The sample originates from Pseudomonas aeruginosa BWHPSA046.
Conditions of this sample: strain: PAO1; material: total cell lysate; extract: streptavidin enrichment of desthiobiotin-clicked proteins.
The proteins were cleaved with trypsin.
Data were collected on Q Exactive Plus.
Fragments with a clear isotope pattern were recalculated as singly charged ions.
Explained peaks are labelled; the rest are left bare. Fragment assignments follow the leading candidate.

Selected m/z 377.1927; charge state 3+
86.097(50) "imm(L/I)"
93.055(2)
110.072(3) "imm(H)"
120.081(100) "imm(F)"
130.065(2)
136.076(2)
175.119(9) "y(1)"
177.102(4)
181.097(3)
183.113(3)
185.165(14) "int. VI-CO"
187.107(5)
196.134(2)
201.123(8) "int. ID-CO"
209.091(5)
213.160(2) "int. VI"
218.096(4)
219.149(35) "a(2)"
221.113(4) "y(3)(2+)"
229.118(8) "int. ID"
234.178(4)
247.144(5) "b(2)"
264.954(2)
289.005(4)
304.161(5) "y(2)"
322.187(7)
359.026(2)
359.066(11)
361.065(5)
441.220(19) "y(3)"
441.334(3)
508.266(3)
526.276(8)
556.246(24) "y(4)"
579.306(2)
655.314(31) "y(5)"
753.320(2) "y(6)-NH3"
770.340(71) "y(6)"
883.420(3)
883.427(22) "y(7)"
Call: FVIDVDHER
P(correct): 0.99
Close rivals: nothing close
Modified residues: none
Molecular formula: C50H76N14O16
Species: Pseudomonas aeruginosa
Observed mass: 1128.556 Da
Termini: one end was not made by the enzyme
Order taken from the database: F1-V2